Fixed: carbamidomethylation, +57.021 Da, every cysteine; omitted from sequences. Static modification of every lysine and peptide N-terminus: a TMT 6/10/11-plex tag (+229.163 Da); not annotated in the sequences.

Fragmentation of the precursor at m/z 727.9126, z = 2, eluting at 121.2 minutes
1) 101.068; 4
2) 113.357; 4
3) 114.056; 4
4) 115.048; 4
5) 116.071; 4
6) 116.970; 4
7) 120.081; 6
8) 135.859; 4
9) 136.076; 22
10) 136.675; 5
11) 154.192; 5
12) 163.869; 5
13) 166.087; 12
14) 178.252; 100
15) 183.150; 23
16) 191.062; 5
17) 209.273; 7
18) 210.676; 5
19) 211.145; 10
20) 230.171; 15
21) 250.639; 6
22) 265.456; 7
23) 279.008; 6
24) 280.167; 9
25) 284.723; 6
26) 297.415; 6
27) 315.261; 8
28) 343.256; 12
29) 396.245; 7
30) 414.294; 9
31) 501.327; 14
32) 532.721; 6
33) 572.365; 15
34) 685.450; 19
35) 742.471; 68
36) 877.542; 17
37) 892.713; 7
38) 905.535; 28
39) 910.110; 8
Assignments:
F immonium	120.081
Y immonium	136.076
y1	166.087
int. PI-CO	183.150
int. PI	211.145
whole tag	230.171
a1	315.261
b1	343.256
b2	414.294
b3	501.327
b4	572.365
b5	685.450
b6	742.471
a7	877.542
b7	905.535
Proposed peptide: IASALGYPISSF
How sure: almost certain
Other contenders: nothing close
Chemical formula: C66[13C]4H108N13[15N]O19
Calculated monoisotopic mass: 1453.8020 Da
Explained intensity: 55%
Protein match: Transcriptional regulator, XRE family (Dhaf_1035, B8FZM1)
Residues: 51-62
Order not fixed by the main ion series: P8-S11

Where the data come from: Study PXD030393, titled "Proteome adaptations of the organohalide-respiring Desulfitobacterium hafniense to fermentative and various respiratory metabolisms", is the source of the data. Sample source (organism): Desulfitobacterium hafniense DCB-2. The sample: strain: DCB-2; material: cells; extract: OFF-Gel peptide fraction; fraction: 07. Digest: trypsin. Spectra from Orbitrap Fusion Lumos, fragmentation method HCD.